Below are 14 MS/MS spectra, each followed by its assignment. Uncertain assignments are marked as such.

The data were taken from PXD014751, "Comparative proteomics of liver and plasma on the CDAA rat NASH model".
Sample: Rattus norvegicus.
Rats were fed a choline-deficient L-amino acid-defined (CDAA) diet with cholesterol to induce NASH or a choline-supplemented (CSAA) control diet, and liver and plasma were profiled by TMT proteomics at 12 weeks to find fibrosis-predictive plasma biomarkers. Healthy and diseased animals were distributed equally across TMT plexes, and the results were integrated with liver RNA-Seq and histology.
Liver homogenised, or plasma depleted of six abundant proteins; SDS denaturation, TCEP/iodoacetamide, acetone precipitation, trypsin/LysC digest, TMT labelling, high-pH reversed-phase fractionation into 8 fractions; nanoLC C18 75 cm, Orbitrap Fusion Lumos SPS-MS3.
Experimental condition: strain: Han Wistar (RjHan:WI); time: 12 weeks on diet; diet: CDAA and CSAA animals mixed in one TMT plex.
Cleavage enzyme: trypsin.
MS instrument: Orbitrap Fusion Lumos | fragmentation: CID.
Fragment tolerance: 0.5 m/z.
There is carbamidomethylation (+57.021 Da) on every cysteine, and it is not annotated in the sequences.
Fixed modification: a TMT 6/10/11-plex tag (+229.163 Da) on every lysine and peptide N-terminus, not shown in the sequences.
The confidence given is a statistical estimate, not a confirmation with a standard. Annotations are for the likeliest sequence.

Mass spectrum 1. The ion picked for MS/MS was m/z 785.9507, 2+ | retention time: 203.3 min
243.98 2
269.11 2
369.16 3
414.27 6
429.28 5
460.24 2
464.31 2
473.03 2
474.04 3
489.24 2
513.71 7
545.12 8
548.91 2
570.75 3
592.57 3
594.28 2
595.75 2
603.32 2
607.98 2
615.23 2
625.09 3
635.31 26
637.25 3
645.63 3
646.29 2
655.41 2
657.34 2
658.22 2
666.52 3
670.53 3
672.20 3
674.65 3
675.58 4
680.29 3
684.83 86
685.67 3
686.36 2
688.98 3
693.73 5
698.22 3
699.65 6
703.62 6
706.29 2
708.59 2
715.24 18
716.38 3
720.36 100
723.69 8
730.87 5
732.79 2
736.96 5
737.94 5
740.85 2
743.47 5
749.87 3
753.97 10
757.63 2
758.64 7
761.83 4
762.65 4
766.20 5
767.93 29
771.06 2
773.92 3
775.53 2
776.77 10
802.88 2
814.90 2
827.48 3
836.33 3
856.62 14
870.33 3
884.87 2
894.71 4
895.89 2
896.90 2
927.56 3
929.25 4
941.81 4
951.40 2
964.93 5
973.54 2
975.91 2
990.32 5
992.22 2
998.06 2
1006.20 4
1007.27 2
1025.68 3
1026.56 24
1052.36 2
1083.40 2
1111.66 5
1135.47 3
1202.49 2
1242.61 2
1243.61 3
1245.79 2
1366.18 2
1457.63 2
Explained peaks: 545.12 is y(6)+, 715.24 is y(8)+ +AV, 429.28 is b(2)+ +AQ, 856.62 is b(6)+, 1026.56 is b(8)+ +AV, 776.77 is p-H2O++, 716.38 is y(8)+ isotope
Assignment: AQSQLVAVGDAVAL (0.80); alternatively none of these (0.20)

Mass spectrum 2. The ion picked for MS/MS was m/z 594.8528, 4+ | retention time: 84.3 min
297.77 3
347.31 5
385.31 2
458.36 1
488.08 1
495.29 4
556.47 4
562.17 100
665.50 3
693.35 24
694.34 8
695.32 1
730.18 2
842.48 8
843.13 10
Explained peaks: 730.18 is y(9)++, 842.48 is y(11)++ +PQ, 562.17 is y(11)+++, 495.29 is b(2)+ +QH, 297.77 is b(3)++ +V, 693.35 is b(4)+ +V, 347.31 is b(4)++, 694.34 is b(4)+ isotope
Assignment: QHVVPQEGKPVTNQK (0.90)
Modifications: only the fixed ones | Chemical formula: C97[13C]12H181N26[15N]3O29 | Stretches of unproven order: Q1-H2, P5-Q6, E7-K15

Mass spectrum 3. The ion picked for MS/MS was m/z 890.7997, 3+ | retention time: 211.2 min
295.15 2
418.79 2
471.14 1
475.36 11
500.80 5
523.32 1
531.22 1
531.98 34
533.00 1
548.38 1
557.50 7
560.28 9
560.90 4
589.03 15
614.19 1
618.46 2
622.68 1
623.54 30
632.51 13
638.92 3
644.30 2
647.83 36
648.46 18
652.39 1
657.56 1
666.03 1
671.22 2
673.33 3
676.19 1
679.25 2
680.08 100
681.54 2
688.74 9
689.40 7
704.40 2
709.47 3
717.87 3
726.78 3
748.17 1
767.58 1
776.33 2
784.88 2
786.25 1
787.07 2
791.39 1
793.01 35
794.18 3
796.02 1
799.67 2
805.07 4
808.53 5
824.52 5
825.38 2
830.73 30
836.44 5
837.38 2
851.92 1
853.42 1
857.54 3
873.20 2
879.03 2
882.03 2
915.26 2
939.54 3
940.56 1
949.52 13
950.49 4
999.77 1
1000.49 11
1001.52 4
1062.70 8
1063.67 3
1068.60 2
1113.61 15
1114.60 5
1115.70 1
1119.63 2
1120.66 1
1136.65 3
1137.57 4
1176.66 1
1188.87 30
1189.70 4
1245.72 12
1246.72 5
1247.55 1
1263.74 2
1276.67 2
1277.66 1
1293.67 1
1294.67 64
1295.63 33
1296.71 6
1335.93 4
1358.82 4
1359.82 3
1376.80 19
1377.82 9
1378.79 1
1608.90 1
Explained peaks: 709.47 is y(4)+, 824.52 is y(5)+ +D, 939.54 is y(6)+ +D, 1068.60 is y(7)+ +E, 1294.67 is y(9)+ +PE, 647.83 is y(9)++, 704.40 is y(10)++ +I, 805.07 is y(13)++ +GGS, 560.28 is b(3)+ +ENS, 673.33 is b(4)+ +I, 836.44 is b(5)+ +Y, 949.52 is b(6)+ +L, 475.36 is b(6)++, 1062.70 is b(7)+ +I, 531.98 is b(7)++, 1119.63 is b(8)+ +G, 589.03 is b(9)++ +G, 1263.74 is b(10)+ +S, 632.51 is b(10)++, 1376.80 is b(11)+ +I, 688.74 is b(11)++, 1188.87 is b(18)++, 1276.67 is y(9)-H2O+, 623.54 is b(10)-H2O++, 1358.82 is b(11)-H2O+, 680.08 is b(11)-H2O++, 793.01 is b(13)-H2O++, 857.54 is b(14)-H2O++, 825.38 is y(5)+ isotope, 837.38 is b(5)+ isotope, 940.56 is y(6)+ isotope, 950.49 is b(6)+ isotope, 1063.67 is b(7)+ isotope, 1120.66 is b(8)+ isotope, 1277.66 is y(9)-H2O+ isotope, 1295.63 is y(9)+ isotope, 1359.82 is b(11)-H2O+ isotope, 1377.82 is b(11)+ isotope
Assignment: ENSIYLIGGSIPEEDDGKLY (0.99)
Modifications: only the fixed ones | Chemical formula: C114[13C]8H190N24[15N]2O40 | Stretches of unproven order: E1-S3, P12-E13, G17-K18, L19-Y20

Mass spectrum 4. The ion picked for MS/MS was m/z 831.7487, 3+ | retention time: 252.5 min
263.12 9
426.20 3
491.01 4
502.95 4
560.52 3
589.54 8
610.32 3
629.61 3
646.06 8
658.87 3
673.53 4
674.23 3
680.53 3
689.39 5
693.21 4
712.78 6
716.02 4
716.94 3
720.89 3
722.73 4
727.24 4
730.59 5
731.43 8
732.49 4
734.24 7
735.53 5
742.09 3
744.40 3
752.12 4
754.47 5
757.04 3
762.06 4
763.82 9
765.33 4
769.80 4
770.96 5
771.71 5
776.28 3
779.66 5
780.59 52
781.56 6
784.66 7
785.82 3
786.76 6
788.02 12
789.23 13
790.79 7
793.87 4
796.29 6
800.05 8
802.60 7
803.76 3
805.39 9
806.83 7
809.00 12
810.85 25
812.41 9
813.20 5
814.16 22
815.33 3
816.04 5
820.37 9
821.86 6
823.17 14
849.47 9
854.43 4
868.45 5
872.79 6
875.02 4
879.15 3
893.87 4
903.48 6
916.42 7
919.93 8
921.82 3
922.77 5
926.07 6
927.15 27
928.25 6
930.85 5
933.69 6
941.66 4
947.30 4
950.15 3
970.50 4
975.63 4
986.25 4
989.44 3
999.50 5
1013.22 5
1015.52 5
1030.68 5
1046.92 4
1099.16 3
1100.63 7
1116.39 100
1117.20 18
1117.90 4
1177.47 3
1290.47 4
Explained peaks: 263.12 is y(2)+ +PF, 426.20 is y(3)+ +Y, 916.42 is y(7)+, 1015.52 is y(8)+ +V, 1116.39 is y(9)+ +T, 731.43 is b(5)+, 1177.47 is b(9)+, 789.23 is b(13)++, 927.15 is b(15)++ +QF, 780.59 is b(13)-H2O++, 732.49 is b(5)+ isotope, 1117.20 is y(9)+ isotope
Assignment: AETEAGLEFISTVQFSQYPF (0.99)
Modifications: only the fixed ones | Chemical formula: C113[13C]4H170N23[15N]O36 | Stretches of unproven order: A1-A5, G6-F9, I10-S11, Q14-F15, S16-Q17, P19-F20

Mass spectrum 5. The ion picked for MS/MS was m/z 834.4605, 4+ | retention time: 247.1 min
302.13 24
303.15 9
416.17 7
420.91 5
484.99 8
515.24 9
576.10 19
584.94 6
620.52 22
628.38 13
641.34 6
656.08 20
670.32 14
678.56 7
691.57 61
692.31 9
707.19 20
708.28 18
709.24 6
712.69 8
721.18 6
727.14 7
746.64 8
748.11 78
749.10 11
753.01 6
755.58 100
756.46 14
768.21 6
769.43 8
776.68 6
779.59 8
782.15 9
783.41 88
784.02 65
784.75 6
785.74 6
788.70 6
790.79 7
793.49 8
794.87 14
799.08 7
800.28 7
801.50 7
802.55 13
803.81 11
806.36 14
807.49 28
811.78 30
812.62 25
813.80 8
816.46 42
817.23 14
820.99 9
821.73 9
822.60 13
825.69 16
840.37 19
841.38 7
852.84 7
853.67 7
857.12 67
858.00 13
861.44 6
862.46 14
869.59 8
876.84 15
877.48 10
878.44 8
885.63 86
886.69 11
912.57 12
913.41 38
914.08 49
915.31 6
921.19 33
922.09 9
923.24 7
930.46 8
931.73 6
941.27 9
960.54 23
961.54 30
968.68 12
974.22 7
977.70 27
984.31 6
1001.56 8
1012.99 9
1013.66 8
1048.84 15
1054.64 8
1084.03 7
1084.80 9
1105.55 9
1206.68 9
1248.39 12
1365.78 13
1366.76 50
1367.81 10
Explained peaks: 416.17 is y(3)+ +QLR, 515.24 is y(4)+ +V, 628.38 is y(5)+ +I, 840.37 is y(7)+ +PD, 420.91 is y(7)++, 885.63 is y(15)++, 921.19 is y(16)++ +A, 977.70 is y(17)++ +L, 1012.99 is y(18)++ +A, 1048.84 is y(19)++ +A, 1084.03 is y(20)++ +A, 641.34 is b(4)+, 691.57 is b(13)++, 748.11 is b(14)++ +L, 857.12 is b(16)++ +AF, 913.41 is b(17)++ +L, 1248.39 is b(23)++, 484.99 is y(8)++ or b(8)++, 755.58 is y(13)++ or a(6)+, 783.41 is b(6)+ or b(15)++, 968.68 is y(8)+ or b(8)+, 841.38 is y(7)+ isotope
Assignment: ANLLAAQGSIAAALAFLPDNTNQPDIVQLR (0.99)
Modifications: only the fixed ones | Chemical formula: C145[13C]4H245N40[15N]O45 | Stretches of unproven order: A1-L4, A5-I10, P18-Q23, P24-D25, Q28-R30

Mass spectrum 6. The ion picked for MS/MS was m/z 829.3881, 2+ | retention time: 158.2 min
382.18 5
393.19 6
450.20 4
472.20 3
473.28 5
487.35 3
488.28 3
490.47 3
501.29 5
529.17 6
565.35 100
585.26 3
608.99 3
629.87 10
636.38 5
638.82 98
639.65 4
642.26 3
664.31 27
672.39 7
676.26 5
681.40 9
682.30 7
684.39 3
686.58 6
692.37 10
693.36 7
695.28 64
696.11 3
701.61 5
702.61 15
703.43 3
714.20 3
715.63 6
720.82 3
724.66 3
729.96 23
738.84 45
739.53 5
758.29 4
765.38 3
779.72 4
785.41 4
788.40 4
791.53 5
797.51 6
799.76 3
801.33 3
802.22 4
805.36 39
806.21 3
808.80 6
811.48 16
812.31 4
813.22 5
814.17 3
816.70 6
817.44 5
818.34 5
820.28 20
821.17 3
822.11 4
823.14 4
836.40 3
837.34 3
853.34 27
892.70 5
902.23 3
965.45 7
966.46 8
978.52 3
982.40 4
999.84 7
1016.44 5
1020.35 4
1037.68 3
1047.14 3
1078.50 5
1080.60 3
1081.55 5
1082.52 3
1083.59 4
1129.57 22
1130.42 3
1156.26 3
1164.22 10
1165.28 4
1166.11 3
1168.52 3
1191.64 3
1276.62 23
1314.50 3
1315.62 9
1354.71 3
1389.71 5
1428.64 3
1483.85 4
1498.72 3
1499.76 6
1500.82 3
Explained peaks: 382.18 is y(3)+ +ISY, 529.17 is y(4)+ +M[+15.9949], 642.26 is y(5)+ +L, 853.34 is y(7)+ +PN, 982.40 is y(8)+ +E, 676.26 is b(4)+, 805.36 is b(5)+ +E, 1016.44 is b(7)+ +PN, 1129.57 is b(8)+ +L, 1276.62 is b(9)+ +M[+15.9949], 1389.71 is b(10)+ +I, 836.40 is y(7)-NH3+, 965.45 is y(8)-NH3+, 788.40 is b(5)-NH3+, 820.28 is p-H2O++, 806.21 is b(5)+ isotope, 1130.42 is b(8)+ isotope
Assignment: GQTCEPNLM[+15.9949]ISY (0.99)
Modifications: oxidation on M9 | Chemical formula: C67[13C]4H113N16[15N]O24S2 | Stretches of unproven order: G1-C4, P6-N7, S11-Y12

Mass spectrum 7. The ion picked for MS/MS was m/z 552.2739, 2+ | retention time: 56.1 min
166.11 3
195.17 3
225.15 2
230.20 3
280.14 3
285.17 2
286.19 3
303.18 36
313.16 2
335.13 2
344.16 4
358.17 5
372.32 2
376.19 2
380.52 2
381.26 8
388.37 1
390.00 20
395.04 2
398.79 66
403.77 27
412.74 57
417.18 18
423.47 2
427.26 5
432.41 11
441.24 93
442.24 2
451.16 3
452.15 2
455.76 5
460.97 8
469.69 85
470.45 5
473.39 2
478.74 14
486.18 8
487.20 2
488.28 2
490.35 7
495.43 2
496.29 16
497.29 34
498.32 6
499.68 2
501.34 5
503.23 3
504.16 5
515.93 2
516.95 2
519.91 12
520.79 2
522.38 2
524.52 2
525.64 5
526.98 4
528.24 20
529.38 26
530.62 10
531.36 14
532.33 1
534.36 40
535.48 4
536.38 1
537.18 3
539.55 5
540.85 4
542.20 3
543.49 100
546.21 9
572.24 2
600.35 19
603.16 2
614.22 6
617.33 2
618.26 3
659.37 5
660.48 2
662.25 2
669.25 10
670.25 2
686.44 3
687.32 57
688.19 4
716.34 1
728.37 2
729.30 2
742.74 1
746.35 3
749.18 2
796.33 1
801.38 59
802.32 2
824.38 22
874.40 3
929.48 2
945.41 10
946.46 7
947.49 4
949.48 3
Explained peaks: 166.11 is y(1)+ +F, 280.14 is y(3)+ +GG, 417.18 is y(4)+ +H, 504.16 is y(5)+ +S, 618.26 is y(6)+ +N, 746.35 is y(7)+ +Q, 358.17 is b(1)+ +Q, 600.35 is b(3)+ +QN, 687.32 is b(4)+ +S, 824.38 is b(5)+ +H, 412.74 is b(5)++, 441.24 is b(6)++ +G, 469.69 is b(7)++ +G, 728.37 is y(7)-H2O+, 729.30 is y(7)-NH3+, 669.25 is b(4)-H2O+, 543.49 is p-H2O++, 688.19 is b(4)+ isotope
Assignment: QQNSHGGF (0.99)
Modifications: only the fixed ones | Chemical formula: C44[13C]4H71N14[15N]O15 | Stretches of unproven order: none

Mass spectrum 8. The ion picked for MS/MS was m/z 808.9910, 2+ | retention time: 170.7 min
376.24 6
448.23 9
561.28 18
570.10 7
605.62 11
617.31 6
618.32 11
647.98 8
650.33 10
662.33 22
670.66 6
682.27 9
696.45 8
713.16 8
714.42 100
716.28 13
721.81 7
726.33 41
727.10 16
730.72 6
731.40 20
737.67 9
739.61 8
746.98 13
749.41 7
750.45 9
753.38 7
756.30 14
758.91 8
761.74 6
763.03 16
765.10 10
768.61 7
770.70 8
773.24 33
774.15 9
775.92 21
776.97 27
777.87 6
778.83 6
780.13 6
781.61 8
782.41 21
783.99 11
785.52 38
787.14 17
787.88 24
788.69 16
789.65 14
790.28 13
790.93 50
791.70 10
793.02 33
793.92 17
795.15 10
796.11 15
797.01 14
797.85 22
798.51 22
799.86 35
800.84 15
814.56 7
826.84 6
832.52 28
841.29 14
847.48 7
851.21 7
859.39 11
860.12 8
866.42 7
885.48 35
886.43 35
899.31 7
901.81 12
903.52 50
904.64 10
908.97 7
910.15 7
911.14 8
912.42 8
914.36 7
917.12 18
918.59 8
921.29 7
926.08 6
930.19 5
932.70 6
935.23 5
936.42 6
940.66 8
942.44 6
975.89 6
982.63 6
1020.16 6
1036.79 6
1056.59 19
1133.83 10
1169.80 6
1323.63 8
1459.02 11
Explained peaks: 376.24 is y(1)+ +K, 617.31 is y(4)+ +PGS, 714.42 is y(5)+ +P, 785.52 is y(6)+ +A, 1056.59 is y(9)+ +GLT, 1169.80 is y(10)+ +L, 448.23 is b(2)+ +AF, 561.28 is b(3)+ +L, 618.32 is b(4)+ +G, 731.40 is b(5)+ +L, 832.52 is b(6)+ +T, 903.52 is b(7)+ +A, 696.45 is y(5)-H2O+, 814.56 is b(6)-H2O+, 885.48 is b(7)-H2O+, 799.86 is p-H2O++, 904.64 is b(7)+ isotope
Assignment: AFLGLTAPPGSK (0.99)
Modifications: only the fixed ones | Chemical formula: C70[13C]8H127N15[15N]2O19 | Stretches of unproven order: A1-F2, P9-S11

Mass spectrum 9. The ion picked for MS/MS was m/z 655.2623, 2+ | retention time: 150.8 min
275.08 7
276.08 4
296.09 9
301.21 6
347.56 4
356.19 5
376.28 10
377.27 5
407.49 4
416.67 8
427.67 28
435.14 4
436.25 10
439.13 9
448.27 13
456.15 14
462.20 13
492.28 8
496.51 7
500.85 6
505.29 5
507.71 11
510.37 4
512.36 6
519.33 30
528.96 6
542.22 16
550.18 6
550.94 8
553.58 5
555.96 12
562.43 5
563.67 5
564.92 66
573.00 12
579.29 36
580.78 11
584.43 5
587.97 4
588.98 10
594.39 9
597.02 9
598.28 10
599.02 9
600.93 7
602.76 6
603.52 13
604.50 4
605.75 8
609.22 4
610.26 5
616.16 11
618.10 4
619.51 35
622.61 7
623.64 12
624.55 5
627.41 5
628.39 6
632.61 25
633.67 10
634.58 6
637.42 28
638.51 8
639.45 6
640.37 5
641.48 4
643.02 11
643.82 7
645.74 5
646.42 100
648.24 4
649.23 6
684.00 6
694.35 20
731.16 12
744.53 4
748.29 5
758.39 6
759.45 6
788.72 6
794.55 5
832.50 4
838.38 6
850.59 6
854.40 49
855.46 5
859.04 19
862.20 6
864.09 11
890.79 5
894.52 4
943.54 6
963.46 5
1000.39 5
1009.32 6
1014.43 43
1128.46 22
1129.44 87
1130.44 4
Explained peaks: 296.09 is y(2)+ +NY, 456.15 is y(3)+ +C, 616.16 is y(4)+ +C, 731.16 is y(5)+ +D, 862.20 is y(6)+ +M, 1009.32 is y(7)+ +F, 301.21 is b(1)+ +A, 448.27 is b(2)+ +F, 579.29 is b(3)+ +M, 694.35 is b(4)+ +D, 854.40 is b(5)+ +C, 1014.43 is b(6)+ +C, 1128.46 is b(7)+ +N, 439.13 is y(3)-NH3+, 646.42 is p-H2O++, 855.46 is b(5)+ isotope
Assignment: AFMDCCNY (0.99)
Modifications: only the fixed ones | Chemical formula: C52[13C]4H81N12[15N]O17S3 | Stretches of unproven order: none

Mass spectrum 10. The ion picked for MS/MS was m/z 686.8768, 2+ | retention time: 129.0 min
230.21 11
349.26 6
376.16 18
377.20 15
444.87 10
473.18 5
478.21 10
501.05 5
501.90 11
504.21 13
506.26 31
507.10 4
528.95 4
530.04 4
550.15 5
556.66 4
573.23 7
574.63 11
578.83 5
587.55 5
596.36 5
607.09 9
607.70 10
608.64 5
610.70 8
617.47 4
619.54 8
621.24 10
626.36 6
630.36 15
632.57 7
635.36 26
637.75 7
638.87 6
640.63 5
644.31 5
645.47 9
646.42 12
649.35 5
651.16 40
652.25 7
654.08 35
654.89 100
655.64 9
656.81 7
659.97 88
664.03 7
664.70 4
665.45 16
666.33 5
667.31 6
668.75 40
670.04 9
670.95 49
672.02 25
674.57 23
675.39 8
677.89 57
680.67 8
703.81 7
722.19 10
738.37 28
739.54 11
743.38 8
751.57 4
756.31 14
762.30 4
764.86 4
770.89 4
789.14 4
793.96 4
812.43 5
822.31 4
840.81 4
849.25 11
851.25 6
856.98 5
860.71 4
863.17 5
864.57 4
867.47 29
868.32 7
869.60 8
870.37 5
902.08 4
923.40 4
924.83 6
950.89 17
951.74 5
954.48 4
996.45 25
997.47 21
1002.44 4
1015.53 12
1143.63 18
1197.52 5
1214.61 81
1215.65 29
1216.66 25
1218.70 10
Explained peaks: 376.16 is y(1)+ +K, 504.21 is y(2)+ +Q, 738.37 is y(4)+ +SF, 867.47 is y(5)+ +E, 996.45 is y(6)+ +E, 377.20 is b(1)+ +F, 506.26 is b(2)+ +E, 635.36 is b(3)+ +E, 722.19 is b(4)+ +S, 997.47 is b(6)+ +FQ, 349.26 is a(1)+, 478.21 is a(2)+, 677.89 is p-H2O++, 507.10 is b(2)+ isotope, 739.54 is y(4)+ isotope, 868.32 is y(5)+ isotope
Assignment: FEESFQK (0.99)
Modifications: only the fixed ones | Chemical formula: C58[13C]8H99N11[15N]2O18 | Stretches of unproven order: none

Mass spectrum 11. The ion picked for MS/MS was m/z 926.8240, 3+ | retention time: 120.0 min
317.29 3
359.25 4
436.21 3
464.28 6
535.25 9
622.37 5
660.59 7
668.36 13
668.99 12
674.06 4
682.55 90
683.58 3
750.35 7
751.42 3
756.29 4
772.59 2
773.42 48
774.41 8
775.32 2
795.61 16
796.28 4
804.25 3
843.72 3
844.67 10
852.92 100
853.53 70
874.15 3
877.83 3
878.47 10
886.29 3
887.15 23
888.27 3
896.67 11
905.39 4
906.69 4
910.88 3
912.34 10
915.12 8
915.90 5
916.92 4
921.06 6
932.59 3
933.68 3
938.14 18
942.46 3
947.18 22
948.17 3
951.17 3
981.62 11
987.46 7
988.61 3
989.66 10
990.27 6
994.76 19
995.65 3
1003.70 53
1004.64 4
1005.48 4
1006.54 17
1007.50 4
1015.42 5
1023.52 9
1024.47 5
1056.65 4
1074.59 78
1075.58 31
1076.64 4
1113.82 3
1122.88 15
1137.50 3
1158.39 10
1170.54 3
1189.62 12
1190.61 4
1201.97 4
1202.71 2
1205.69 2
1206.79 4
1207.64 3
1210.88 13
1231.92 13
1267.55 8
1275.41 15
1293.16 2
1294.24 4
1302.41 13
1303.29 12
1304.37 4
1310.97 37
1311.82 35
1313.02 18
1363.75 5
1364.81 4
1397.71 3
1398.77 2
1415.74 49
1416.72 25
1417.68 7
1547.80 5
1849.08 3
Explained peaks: 359.25 is y(3)+ +LAR, 773.42 is y(7)+, 1074.59 is y(10)+ +STI, 1189.62 is y(11)+ +D, 1415.74 is y(13)+ +PE, 887.15 is y(14)++ +K, 951.17 is y(15)++ +Q, 1122.88 is y(18)++ +SQQ, 1158.39 is y(19)++ +A, 1231.92 is y(20)++ +F, 317.29 is b(1)+ +S, 464.28 is b(2)+ +F, 535.25 is b(3)+ +A, 622.37 is b(4)+ +S, 750.35 is b(5)+ +Q, 878.47 is b(6)+ +Q, 1006.54 is b(7)+ +Q, 1363.75 is b(8)+ +K, 682.55 is b(8)++, 795.61 is b(10)++ +PE, 852.92 is b(11)++ +D, 896.67 is b(12)++ +S, 947.18 is b(13)++ +T, 1003.70 is b(14)++ +I, 1210.88 is b(18)++, 1397.71 is y(13)-H2O+, 938.14 is b(13)-H2O++, 994.76 is b(14)-H2O++, 436.21 is a(2)+, 751.42 is b(5)+ isotope, 774.41 is y(7)+ isotope, 1007.50 is b(7)+ isotope, 1075.58 is y(10)+ isotope, 1190.61 is y(11)+ isotope, 1364.81 is b(8)+ isotope, 1398.77 is y(13)-H2O+ isotope, 1416.72 is y(13)+ isotope
Assignment: SFASQQQKPEDSTIPSTELAR (0.99)
Modifications: only the fixed ones | Chemical formula: C114[13C]8H198N30[15N]2O41 | Stretches of unproven order: P9-E10, P15-E18, L19-R21

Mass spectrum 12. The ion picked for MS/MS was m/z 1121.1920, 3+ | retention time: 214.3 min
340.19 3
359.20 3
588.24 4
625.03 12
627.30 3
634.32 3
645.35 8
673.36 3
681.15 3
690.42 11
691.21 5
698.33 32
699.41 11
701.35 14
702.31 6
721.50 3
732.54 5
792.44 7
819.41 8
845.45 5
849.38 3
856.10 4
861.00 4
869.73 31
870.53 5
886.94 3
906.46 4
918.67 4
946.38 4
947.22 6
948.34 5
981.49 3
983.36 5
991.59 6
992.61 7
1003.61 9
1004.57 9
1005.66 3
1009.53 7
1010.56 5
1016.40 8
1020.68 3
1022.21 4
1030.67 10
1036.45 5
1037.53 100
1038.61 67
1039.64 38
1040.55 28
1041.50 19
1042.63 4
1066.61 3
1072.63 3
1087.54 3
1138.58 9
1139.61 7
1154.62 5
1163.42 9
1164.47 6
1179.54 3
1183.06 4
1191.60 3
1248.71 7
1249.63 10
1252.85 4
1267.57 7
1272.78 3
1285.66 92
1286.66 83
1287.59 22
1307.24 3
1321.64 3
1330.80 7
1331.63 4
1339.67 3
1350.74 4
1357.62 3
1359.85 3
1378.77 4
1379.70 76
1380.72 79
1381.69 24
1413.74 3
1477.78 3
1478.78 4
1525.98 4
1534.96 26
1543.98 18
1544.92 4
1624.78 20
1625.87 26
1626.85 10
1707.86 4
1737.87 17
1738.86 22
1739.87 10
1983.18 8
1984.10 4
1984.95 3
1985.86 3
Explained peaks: 588.24 is y(5)+, 645.35 is y(6)+ +G, 819.41 is y(8)+ +SS, 1285.66 is y(14)+, 1413.74 is y(16)+ +GA, 1624.78 is y(19)+ +PGG, 634.32 is b(3)+ +LYQ, 721.50 is b(4)+ +S, 792.44 is b(5)+ +A, 849.38 is b(6)+ +G, 906.46 is b(7)+ +G, 1037.53 is b(8)+ +M, 1191.60 is b(10)+ +PG, 1248.71 is b(11)+ +G, 625.03 is b(11)++, 1379.70 is b(12)+ +M, 690.42 is b(12)++, 1737.87 is b(16)+, 869.73 is b(16)++, 1003.61 is b(20)++, 1087.54 is b(22)++ +AP, 627.30 is y(6)-H2O+, 1267.57 is y(14)-H2O+, 1378.77 is b(30)-H2O++, 1477.78 is b(32)-H2O++, 1009.53 is a(8)+, 1038.61 is b(8)+ isotope, 1286.66 is y(14)+ isotope, 1380.72 is b(12)+ isotope, 1738.86 is b(16)+ isotope
Assignment: LYQSAGGMPGGMPGGFPGGGAPPSGGASSGPTIEE (0.99)
Modifications: only the fixed ones | Chemical formula: C142[13C]4H222N37[15N]O49S2 | Stretches of unproven order: L1-Q3, P9-G10, P13-F16, P17-G19, P23-A27, P31-E35

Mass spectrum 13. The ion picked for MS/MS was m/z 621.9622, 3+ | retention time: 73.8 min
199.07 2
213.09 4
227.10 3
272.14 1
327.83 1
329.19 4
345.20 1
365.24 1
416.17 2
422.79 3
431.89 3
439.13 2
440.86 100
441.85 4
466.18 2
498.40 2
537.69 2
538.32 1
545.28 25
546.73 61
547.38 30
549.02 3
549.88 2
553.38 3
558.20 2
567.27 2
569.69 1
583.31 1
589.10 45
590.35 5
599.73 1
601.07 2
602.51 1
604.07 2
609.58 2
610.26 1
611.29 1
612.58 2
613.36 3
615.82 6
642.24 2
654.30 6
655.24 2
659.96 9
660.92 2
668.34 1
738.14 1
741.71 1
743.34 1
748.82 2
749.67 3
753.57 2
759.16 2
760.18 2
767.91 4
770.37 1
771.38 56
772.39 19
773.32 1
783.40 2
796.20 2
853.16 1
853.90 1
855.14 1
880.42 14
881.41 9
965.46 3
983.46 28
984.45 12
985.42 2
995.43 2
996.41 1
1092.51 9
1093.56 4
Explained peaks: 329.19 is y(3)+ +GPR, 466.18 is y(4)+ +H, 654.30 is y(6)+ +ST, 783.40 is y(7)+ +E, 880.42 is y(8)+ +P, 440.86 is y(8)++, 995.43 is y(9)+ +D, 1092.51 is y(10)+ +P, 546.73 is y(10)++, 659.96 is y(12)++ +PE, 545.28 is b(3)+ +DAE, 771.38 is b(5)+ +PE, 983.46 is b(7)+ +PD, 767.91 is b(12)++, 431.89 is y(8)-H2O++, 965.46 is b(7)-H2O+, 655.24 is y(6)+ isotope, 772.39 is b(5)+ isotope, 881.41 is y(8)+ isotope, 984.45 is b(7)+ isotope, 996.41 is y(9)+ isotope, 1093.56 is y(10)+ isotope
Assignment: DAEPEPDPESTHGPR as its M+1 isotope (0.99)
Modifications: only the fixed ones | Chemical formula: C75[13C]4H120N21[15N]O30 | Stretches of unproven order: D1-E3, P4-E5, S10-T11, G13-R15

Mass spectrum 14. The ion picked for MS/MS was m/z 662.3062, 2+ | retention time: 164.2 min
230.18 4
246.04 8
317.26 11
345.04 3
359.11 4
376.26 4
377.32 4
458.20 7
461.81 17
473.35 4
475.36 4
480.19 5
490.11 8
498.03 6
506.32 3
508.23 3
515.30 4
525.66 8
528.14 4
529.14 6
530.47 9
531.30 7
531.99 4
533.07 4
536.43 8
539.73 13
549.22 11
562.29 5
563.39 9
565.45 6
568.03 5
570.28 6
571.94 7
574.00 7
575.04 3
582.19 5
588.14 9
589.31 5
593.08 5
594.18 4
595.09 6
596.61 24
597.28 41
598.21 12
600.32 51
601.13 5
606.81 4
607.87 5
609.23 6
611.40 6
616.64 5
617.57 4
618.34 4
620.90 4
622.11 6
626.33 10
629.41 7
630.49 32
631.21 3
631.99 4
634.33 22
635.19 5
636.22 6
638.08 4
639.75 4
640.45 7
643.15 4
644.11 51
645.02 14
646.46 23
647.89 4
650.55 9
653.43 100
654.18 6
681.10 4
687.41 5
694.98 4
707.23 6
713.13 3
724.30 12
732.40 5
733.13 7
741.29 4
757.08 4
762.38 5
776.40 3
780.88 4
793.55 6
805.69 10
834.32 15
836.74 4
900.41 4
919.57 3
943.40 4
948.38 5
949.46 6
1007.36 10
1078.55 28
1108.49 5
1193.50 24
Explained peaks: 246.04 is y(2)+ +NL, 490.11 is y(4)+ +DE, 724.30 is y(6)+ +SM[+15.9949], 1007.36 is y(8)+ +PW, 317.26 is b(1)+ +S, 600.32 is b(3)+ +PW, 687.41 is b(4)+ +S, 834.32 is b(5)+ +M[+15.9949], 949.46 is b(6)+ +D, 1078.55 is b(7)+ +E, 707.23 is y(6)-NH3+, 653.43 is p-H2O++, 601.13 is b(3)+ isotope
Assignment: SPWSM[+15.9949]DENL (0.98)
Modifications: oxidation on M5 | Chemical formula: C54[13C]4H87N12[15N]O20S | Stretches of unproven order: P2-W3, N8-L9